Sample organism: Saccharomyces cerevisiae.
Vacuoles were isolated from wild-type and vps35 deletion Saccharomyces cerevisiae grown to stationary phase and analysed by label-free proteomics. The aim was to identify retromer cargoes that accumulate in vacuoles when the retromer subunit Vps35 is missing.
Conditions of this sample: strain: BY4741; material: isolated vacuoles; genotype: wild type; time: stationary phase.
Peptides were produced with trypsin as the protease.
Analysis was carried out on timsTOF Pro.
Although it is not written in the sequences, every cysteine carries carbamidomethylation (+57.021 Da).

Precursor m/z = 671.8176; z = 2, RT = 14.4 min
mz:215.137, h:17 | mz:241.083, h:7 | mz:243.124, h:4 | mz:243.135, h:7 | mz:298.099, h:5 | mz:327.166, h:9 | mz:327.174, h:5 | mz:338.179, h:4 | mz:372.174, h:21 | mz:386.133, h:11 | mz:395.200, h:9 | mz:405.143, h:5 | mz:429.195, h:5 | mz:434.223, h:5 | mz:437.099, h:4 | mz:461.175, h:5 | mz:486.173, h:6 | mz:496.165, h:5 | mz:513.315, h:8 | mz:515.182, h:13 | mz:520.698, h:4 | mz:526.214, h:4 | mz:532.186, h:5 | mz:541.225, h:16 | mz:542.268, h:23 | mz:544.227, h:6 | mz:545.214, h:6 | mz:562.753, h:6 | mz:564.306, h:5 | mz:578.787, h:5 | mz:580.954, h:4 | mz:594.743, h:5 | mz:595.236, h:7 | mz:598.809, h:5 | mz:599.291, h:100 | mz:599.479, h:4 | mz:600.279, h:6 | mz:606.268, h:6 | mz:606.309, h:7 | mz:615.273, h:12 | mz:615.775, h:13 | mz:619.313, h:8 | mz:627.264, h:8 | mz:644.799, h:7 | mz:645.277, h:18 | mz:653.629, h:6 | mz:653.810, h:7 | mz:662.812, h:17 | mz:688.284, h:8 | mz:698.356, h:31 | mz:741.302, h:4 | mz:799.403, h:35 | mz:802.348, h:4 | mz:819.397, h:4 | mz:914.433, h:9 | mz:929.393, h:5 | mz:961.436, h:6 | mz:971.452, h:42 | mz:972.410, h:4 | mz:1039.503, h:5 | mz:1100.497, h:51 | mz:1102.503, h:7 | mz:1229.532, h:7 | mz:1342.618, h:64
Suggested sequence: LEEGDTVGFGYR
Probability: 99%
Molecular formula: C59H87N15O21; Share of listed intensity explained: 67%; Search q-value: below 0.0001; Observed mass: 1341.621 Da
Peak labels: 338.179 is y2 | 395.200 is y3 | 542.268 is y4 | 599.291 is y5 | 698.356 is y6 | 799.403 is y7 | 914.433 is y8 | 971.452 is y9 | 1100.497 is y10 | 1229.532 is y11 | 615.273 is y11^2+ | 243.135 is b2 | 372.174 is b3 | 429.195 is b4 | 544.227 is b5 | 645.277 is b6 | 606.268 is y11-H2O^2+ | 526.214 is b5-H2O | 627.264 is b6-H2O | 215.137 is a2 | 662.812 is precursor-H2O^2+ | 1342.618 is precursor | 615.775 is y11^2+ isotope